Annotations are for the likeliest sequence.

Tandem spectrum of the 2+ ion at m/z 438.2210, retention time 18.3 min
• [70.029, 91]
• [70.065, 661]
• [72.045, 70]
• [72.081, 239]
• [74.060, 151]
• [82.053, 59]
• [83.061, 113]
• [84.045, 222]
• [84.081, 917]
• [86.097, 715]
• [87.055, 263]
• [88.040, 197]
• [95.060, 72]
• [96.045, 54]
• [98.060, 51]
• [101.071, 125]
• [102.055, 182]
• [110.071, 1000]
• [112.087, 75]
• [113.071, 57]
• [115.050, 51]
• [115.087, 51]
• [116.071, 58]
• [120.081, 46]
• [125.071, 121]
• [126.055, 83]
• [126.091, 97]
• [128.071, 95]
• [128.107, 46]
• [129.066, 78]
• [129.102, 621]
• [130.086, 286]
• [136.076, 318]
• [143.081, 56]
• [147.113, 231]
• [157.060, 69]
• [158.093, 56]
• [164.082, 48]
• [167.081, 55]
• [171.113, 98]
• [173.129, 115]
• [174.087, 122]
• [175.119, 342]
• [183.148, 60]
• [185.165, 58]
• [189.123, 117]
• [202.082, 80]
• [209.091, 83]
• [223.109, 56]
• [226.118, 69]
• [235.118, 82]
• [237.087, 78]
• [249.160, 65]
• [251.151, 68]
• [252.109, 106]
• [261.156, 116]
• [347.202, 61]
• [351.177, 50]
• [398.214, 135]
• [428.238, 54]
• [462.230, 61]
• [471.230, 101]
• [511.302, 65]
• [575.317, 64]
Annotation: y1 +K = 147.113 | y2 +N = 261.156 | y3 +H = 398.214 | y4 +I = 511.302 | b2 +NS = 202.082 | y1-H2O = 129.102 | y1-NH3 = 130.086 | a1 = 87.055 | a2 = 174.087 | imm. K-NH3 = 84.081 | imm. L/I = 86.097 | imm. H = 110.071 | imm. Y = 136.076
Best hit: NSYIHNK
Confidence: almost certain
Modifications: none; Formula: C38H58N12O12; Mass error: -2.6 ppm; Explained intensity: 48%; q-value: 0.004; Species: Saccharomyces cerevisiae; Order not shown by the fragments: N1-S2

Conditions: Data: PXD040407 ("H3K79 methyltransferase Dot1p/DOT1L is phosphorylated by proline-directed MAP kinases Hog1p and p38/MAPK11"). Organism(s): Saccharomyces cerevisiae. Peptides analysed by nano-LC-MS/MS with HCD on an Orbitrap (Q Exactive). Sample details: material: purified Dot1p protein (gel band). Protein cleavage by trypsin. Spectra were acquired on Q Exactive HF.